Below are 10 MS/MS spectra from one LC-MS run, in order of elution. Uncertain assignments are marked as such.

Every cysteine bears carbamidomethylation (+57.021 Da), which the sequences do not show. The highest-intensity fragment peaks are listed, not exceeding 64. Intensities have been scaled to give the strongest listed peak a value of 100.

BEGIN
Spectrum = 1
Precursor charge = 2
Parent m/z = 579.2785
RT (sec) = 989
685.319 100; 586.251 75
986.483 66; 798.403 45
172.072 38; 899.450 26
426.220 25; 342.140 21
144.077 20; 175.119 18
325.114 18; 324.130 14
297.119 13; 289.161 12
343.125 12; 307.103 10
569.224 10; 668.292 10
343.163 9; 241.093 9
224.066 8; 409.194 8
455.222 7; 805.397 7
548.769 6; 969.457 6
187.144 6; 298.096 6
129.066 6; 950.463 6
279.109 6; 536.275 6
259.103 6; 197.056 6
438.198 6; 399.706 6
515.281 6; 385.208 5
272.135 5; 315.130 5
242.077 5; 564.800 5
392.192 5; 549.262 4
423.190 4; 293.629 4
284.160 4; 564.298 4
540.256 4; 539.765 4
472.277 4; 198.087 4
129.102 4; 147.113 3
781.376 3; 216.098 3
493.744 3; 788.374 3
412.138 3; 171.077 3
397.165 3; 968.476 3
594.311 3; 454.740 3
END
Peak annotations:
- 175.119: y1
- 289.161: y2
- 426.220: y3
- 586.251: y4
- 293.629: y4(2+)
- 685.319: y5
- 343.163: y5(2+)
- 798.403: y6
- 399.706: y6(2+)
- 899.450: y7
- 986.483: y8
- 493.744: y8(2+)
- 172.072: b1
- 259.103: b2
- 272.135: y2-17
- 409.194: y3-17
- 569.224: y4-17
- 668.292: y5-17
- 781.376: y6-17
- 968.476: y8-18
- 969.457: y8-17
- 241.093: b2-18
- 242.077: b2-17
- 342.140: b3-18
- 343.125: b3-17
- 455.222: b4-18
- 144.077: a1
- 298.096: CH internal
- 397.165: VCH internal
- 412.138: CHN internal
Matches:
#1 (carb)-QSTIVCHNR [0.99]
Molecular formula: C45H76N18O16S; Calculated mass: 1156.5407 Da; Cleavages seen: 8 of 8; Protein: DNA damage-binding protein 1 (DDB1, Q16531); Measured neutral mass: 1156.542 Da; Order not shown by the fragments: none

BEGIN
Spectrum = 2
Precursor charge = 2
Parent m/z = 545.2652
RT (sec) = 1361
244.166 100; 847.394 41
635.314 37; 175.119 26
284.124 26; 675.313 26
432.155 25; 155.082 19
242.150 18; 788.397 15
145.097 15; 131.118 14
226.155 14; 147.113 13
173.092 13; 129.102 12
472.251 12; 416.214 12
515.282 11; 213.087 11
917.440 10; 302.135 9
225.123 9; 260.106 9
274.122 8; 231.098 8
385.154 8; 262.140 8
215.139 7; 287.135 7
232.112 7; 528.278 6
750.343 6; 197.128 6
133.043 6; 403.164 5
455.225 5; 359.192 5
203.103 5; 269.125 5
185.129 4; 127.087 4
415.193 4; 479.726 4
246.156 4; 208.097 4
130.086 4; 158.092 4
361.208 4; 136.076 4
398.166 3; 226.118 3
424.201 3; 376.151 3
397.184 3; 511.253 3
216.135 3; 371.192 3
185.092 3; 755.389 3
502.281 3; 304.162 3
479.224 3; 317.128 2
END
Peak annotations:
- 175.119: y1
- 304.162: y2
- 472.251: y4
- 635.314: y5
- 750.343: y6
- 847.394: y7
- 424.201: y7(2+)
- 158.092: y1-17
- 287.135: y2-17
- 455.225: y4-17
- 415.193: y7-18(2+)
- 225.123: b2-18
- 215.139: a2
- 376.151: PDY internal
- 136.076: immonium Y
Matches:
#1 IQ(deam)PDYPAER [0.65]
#2 IQPDYPAER selected as M+1 [0.35]
The extra dalton could be deamidation or an isotope peak.
Protein: Histone deacetylase complex subunit SAP130 (SAP130, Q9H0E3); Measured neutral mass: 1088.516 Da
Another precursor seems to contribute: ATEICVGDPK, 2+, precursor 545.27. Ions: y1 147.113, b2 173.092, y2 244.166, b3 302.135, y3 359.192, y4 416.214, y5 515.282, y6 675.313, y7 788.397, y8 917.440

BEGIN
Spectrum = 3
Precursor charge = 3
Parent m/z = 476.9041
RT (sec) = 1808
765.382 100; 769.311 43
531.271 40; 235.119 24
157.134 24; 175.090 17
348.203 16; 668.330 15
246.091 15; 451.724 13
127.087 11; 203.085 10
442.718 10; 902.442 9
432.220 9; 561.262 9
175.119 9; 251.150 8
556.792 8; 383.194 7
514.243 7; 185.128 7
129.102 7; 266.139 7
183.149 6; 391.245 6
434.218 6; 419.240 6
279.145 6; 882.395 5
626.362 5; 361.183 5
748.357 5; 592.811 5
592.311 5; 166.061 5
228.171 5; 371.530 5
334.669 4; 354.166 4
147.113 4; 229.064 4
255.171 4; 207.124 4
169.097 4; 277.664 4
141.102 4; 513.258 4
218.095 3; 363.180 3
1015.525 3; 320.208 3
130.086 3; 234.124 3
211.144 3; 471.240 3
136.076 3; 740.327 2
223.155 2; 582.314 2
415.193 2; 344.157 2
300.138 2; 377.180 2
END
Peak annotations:
- 175.119: y1
- 363.180: y3
- 434.218: y4
- 531.271: y5
- 266.139: y5(2+)
- 668.330: y6
- 334.669: y6(2+)
- 765.382: y7
- 383.194: y7(2+)
- 902.442: y8
- 451.724: y8(2+)
- 1015.525: y9
- 556.792: y10(2+)
- 371.530: y10(3+)
- 592.311: y11(2+)
- 246.091: b2
- 514.243: y5-17
- 748.357: y7-17
- 218.095: a2
- 141.102: AP-28 internal
- 169.097: AP internal
- 175.090: MA-28 internal
- 183.149: PL-28 internal
- 203.085: MA internal
- 207.124: HP-28 internal
- 211.144: PL internal
- 223.155: LH-28 internal
- 235.119: HP internal
- 251.150: LH internal
- 300.138: MAP internal
- 348.203: PLH internal
- 419.240: APLH internal
- 582.314: PLHPH internal
- 592.811: y11(2+) M+1
Matches:
#1 (carb)-AMAPLHPHPAGMR [0.99]
Molecular formula: C61H97N21O15S2; Calculated mass: 1427.6914 Da; Cleavages seen: 10 of 12; Protein: Polymerase delta-interacting protein 3 (POLDIP3, Q9BY77); Measured neutral mass: 1427.690 Da; Order not shown by the fragments: A1-M2, G11-M12

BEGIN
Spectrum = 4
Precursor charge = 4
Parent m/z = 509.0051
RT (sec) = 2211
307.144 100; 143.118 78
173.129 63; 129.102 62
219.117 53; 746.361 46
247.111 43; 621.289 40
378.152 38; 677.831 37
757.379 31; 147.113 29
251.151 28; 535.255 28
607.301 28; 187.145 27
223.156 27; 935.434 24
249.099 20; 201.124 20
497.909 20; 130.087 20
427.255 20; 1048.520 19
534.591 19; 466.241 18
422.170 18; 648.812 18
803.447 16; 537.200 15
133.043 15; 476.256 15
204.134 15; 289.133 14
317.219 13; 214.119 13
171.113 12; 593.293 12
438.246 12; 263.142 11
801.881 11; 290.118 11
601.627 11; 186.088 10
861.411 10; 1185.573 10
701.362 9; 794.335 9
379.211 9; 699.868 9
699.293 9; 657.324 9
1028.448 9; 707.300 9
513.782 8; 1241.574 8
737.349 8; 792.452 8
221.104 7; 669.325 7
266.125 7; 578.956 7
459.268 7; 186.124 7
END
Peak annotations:
- 147.113: y1
- 307.144: y2
- 422.170: y3
- 537.200: y4
- 707.300: y6
- 794.335: y7
- 1028.448: y9
- 1241.574: y11
- 621.289: y11(2+)
- 677.831: y12(2+)
- 746.361: y13(2+)
- 497.909: y13(3+)
- 607.301: y16(3+)
- 214.119: b2
- 129.102: y1-18
- 130.087: y1-17
- 289.133: y2-18
- 290.118: y2-17
- 669.325: y12-17(2+)
- 737.349: y13-18(2+)
- 801.881: y14-17(2+)
- 935.434: b17-17(2+)
- 186.124: a2
- 379.211: LQH internal
- 466.241: SLQH internal
- 133.043: immonium C(cam)
Matches:
#1 (carb)-GLSLQHIGRPHSGIDDCK [0.99]
Molecular formula: C84H137N29O28S; Calculated mass: 2031.9909 Da; Cleavages seen: 11 of 17; Protein: ERI1 exoribonuclease 3 (ERI3, O43414); Measured neutral mass: 2031.991 Da; Order not shown by the fragments: G1-L2, S3-Q5, G8-R9, P10-H11, G13-I14

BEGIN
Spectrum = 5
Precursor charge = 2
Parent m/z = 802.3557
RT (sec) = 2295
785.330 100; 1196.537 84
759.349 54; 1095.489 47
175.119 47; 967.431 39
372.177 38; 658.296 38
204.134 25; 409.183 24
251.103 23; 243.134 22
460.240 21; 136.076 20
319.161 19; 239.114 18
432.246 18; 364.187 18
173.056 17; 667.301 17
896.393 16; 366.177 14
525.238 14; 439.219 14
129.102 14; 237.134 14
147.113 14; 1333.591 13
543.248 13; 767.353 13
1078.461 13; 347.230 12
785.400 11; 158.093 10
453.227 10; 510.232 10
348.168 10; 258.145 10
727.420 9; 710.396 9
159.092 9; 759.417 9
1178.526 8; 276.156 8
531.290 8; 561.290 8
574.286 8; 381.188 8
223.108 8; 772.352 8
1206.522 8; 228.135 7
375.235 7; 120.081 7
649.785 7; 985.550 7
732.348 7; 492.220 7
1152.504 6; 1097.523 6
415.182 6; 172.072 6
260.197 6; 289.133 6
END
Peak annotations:
- 175.119: y1
- 453.227: y3
- 767.353: y6
- 896.393: y7
- 967.431: y8
- 1095.489: y9
- 1196.537: y10
- 1333.591: y11
- 667.301: y11(2+)
- 649.785: b11(2+)
- 158.093: y1-17
- 289.133: y2-17
- 1078.461: y9-17
- 1178.526: y10-18
- 658.296: y11-18(2+)
- 243.134: a2
- 120.081: immonium F
Matches:
#1 (ac)-EVHTQAENAEFMR [0.90]
Molecular formula: C67H102N20O24S; Calculated mass: 1602.7097 Da; Cleavages seen: 9 of 12; Protein: Heme oxygenase 1 (HMOX1, P09601); Measured neutral mass: 1602.697 Da; Order not shown by the fragments: E1-V2, N8-E10

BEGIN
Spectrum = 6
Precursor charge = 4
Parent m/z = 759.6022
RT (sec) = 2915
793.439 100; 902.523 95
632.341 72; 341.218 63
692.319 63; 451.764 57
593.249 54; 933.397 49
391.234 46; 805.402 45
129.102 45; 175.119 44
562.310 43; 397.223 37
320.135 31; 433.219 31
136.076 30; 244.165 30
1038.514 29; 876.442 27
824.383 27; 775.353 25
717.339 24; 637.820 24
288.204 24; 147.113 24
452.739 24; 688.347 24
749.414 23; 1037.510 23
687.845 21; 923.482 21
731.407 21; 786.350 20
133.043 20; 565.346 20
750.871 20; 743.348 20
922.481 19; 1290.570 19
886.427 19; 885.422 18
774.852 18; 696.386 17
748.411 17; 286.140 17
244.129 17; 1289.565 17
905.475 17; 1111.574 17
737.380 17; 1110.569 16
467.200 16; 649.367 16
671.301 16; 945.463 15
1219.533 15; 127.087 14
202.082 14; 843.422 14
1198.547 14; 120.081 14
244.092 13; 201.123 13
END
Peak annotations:
- 147.113: y1
- 244.165: y2
- 341.218: y3
- 649.367: y6
- 902.523: y8
- 451.764: y8(2+)
- 717.339: y13(2+)
- 774.852: y14(2+)
- 824.383: y15(2+)
- 671.301: b7
- 933.397: b9
- 467.200: b9(2+)
- 1289.565: b13
- 129.102: y1-18
- 632.341: y6-17
- 244.092: AGD internal
- 286.140: DLG internal
- 562.310: PRPPN internal
- 120.081: immonium F
- 775.353: y14(2+) M+1
- 1290.570: b13 M+1
Matches:
#1 KPSAGDDFDLGDAVVDGEN(deam)DDPRPPNPPK [0.90]
Molecular formula: C129H195N35O50; Calculated mass: 3034.3792 Da; Cleavages seen: 11 of 28; Protein: CD99 antigen (CD99, P14209); Measured neutral mass: 3034.380 Da; Order not shown by the fragments: K1-D7, F8-D9, L10-A13, G17-D21, P22-R23, P24-N26

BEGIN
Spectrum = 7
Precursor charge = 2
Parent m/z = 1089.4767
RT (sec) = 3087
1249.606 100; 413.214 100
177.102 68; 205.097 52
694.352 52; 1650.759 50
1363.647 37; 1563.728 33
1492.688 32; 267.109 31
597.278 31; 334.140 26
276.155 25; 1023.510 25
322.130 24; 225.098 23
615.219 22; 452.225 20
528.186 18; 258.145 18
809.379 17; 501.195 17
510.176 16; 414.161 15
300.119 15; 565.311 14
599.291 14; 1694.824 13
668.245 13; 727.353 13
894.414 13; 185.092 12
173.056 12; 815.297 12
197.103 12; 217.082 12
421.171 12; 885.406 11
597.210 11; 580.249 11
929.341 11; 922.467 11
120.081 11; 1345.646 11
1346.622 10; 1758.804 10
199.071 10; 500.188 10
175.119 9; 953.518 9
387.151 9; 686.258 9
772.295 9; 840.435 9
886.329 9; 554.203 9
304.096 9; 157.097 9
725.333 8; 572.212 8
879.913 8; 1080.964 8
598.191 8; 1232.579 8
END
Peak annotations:
- 175.119: y1
- 452.225: y3
- 565.311: y4
- 694.352: y5
- 809.379: y6
- 922.467: y7
- 1023.510: y8
- 1249.606: y10
- 1363.647: y11
- 1492.688: y12
- 1563.728: y13
- 1650.759: y14
- 894.414: y15(2+)
- 173.056: b1
- 304.096: b2
- 528.186: b4
- 615.219: b5
- 686.258: b6
- 815.297: b7
- 929.341: b8
- 1232.579: y10-17
- 1345.646: y11-18
- 1346.622: y11-17
- 885.406: y15-18(2+)
- 510.176: b4-18
- 597.210: b5-18
- 668.245: b6-18
- 1080.964: parent-17(2+)
- 197.103: SH-28 internal
- 225.098: SH internal
Matches:
#1 (carb)-EMSHSAENPETLDEIYNR [0.99]
Molecular formula: C89H136N26O36S; Calculated mass: 2176.9331 Da; Cleavages seen: 15 of 17; Protein: Serine-protein kinase ATM (ATM, Q13315); Measured neutral mass: 2176.939 Da; Order not shown by the fragments: P9-E10, Y16-N17
Another precursor seems to contribute: GFESPSDNSSAM(ox)LLQWHEK, 2+, precursor 1089.99. Ions: b2 205.097, y2 276.155, b3 334.140, y3 413.214, b4 421.171, y4 599.291, y5 727.353, y6 840.435, y7 953.518, y15 1758.804

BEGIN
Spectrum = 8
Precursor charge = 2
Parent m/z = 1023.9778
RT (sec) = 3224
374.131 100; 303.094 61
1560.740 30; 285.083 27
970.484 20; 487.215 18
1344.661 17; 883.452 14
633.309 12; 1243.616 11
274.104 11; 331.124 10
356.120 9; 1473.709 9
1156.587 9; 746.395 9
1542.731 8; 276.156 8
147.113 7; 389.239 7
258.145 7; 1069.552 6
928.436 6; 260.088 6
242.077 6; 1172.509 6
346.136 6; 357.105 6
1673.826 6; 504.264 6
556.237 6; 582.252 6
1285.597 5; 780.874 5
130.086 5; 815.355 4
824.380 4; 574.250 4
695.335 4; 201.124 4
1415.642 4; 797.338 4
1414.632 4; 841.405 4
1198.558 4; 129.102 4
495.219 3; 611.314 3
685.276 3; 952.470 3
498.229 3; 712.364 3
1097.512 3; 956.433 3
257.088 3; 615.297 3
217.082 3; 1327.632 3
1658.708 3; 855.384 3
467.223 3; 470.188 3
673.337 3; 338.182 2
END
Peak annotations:
- 147.113: y1
- 276.156: y2
- 389.239: y3
- 504.264: y4
- 633.309: y5
- 746.395: y6
- 883.452: y7
- 970.484: y8
- 1069.552: y9
- 1156.587: y10
- 1243.616: y11
- 1344.661: y12
- 1473.709: y13
- 1560.740: y14
- 780.874: y14(2+)
- 1673.826: y15
- 303.094: b3
- 374.131: b4
- 487.215: b5
- 574.250: b6
- 1414.632: b14
- 1658.708: b16
- 129.102: y1-18
- 130.086: y1-17
- 258.145: y2-18
- 615.297: y5-18
- 952.470: y8-18
- 1327.632: y12-17
- 1542.731: y14-18
- 285.083: b3-18
- 356.120: b4-18
- 556.237: b6-18
- 685.276: b7-18
- 346.136: a4
- 201.124: LS internal
- 217.082: SE internal
- 274.104: SDA internal
- 338.182: SHI internal
- 467.223: SHIE internal
- 495.219: HIED internal
- 1415.642: b14 M+1
Matches:
#1 (carb)-GSDALSETSSVSHIEDLEK [0.99]
Molecular formula: C83H135N23O37; Calculated mass: 2045.9389 Da; Cleavages seen: 16 of 18; Protein: Pyridoxal-dependent decarboxylase domain-containing protein 1 (PDXDC1, Q6P996); Measured neutral mass: 2045.941 Da; Order not shown by the fragments: G1-D3

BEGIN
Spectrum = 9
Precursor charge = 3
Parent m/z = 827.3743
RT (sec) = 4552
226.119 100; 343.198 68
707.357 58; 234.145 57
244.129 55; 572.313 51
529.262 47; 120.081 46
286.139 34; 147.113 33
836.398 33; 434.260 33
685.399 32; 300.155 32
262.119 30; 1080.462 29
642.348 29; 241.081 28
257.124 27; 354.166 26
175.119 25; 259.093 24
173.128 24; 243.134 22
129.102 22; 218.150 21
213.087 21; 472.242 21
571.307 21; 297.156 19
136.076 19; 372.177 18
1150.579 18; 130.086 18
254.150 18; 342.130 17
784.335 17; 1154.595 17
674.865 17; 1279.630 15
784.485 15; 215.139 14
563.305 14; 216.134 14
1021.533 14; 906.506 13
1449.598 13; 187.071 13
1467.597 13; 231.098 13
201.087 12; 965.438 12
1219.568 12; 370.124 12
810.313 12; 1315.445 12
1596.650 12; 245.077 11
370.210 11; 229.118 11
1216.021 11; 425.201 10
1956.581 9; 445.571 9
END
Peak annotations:
- 147.113: y1
- 234.145: y2
- 434.260: y4
- 563.305: y5
- 707.357: y7
- 836.398: y8
- 965.438: y9
- 1080.462: y10
- 1467.597: y13
- 1596.650: y14
- 244.129: b2
- 343.198: b3
- 472.242: b4
- 529.262: b5
- 642.348: b6
- 129.102: y1-18
- 130.086: y1-17
- 1449.598: y13-18
- 226.119: b2-18
- 216.134: a2
- 187.071: EG internal
- 215.139: IE-28 internal
- 229.118: VE internal
- 231.098: EE-28 internal
- 241.081: EE-18 internal
- 243.134: IE internal
- 245.077: ED internal
- 259.093: EE internal
- 286.139: VEG internal
- 300.155: EGI internal
- 354.166: IEE-18 internal
- 372.177: IEE internal
Matches:
#1 (carb)-SIVEGIIEEEEEDEEGSESISK [0.99]
Molecular formula: C101H162N24O48; Calculated mass: 2479.0973 Da; Cleavages seen: 15 of 21; Protein: Protein phosphatase methylesterase 1 (PPME1, Q9Y570); Measured neutral mass: 2479.101 Da; Order not shown by the fragments: S1-I2, I7-E8, G16-S17, S19-I20

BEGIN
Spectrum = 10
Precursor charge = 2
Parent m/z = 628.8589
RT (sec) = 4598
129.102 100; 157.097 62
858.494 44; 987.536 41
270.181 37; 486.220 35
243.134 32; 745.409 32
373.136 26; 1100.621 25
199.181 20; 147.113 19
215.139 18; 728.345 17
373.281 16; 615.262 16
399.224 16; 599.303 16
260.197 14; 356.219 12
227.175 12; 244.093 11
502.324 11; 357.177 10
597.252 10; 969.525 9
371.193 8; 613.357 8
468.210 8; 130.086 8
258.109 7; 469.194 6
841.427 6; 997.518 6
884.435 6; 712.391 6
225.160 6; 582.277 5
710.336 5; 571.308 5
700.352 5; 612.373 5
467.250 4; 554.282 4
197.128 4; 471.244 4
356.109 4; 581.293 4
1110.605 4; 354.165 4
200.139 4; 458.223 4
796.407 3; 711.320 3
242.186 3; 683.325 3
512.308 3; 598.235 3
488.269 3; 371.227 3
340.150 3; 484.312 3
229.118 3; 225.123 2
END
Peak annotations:
- 147.113: y1
- 260.197: y2
- 373.281: y3
- 502.324: y4
- 745.409: y6
- 858.494: y7
- 987.536: y8
- 1100.621: y9
- 157.097: b1
- 270.181: b2
- 399.224: b3
- 512.308: b4
- 884.435: b7
- 997.518: b8
- 1110.605: b9
- 130.086: y1-17
- 484.312: y4-18
- 612.373: y5-18
- 613.357: y5-17
- 969.525: y8-18
- 129.102: a1
- 242.186: a2
- 371.227: a3
- 199.181: LI-28 internal
- 215.139: LE-28 internal
- 225.123: LE-18 internal
- 227.175: LI internal
- 229.118: LD internal
- 243.134: LE internal
- 244.093: DQ internal
- 258.109: QE internal
- 356.219: LEL internal
- 357.177: LDQ internal
- 371.193: QEL internal
- 373.136: DQE internal
- 471.244: LELD internal
- 486.220: ELDQ internal
Matches:
#1 (carb)-ILELDQELIK [0.99]
Molecular formula: C56H97N13O19; Calculated mass: 1255.7024 Da; Cleavages seen: 8 of 9; Protein: DNA repair protein RAD50 (RAD50, Q92878); Measured neutral mass: 1255.703 Da; Order not shown by the fragments: D5-Q6

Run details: Sample source (organism): Homo sapiens. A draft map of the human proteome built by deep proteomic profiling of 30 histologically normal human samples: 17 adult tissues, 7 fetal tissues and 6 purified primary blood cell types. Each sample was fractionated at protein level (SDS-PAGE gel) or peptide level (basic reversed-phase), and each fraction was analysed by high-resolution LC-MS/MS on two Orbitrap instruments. Sample details: clinical group: histologically normal; time: adult; material: CD4+ T cells; extract: basic reversed-phase peptide fractionation; method: basic reversed-phase fractionation, LTQ Orbitrap Elite; fraction: 11. The peptides result from digestion with trypsin. Peptide fragmentation: HCD.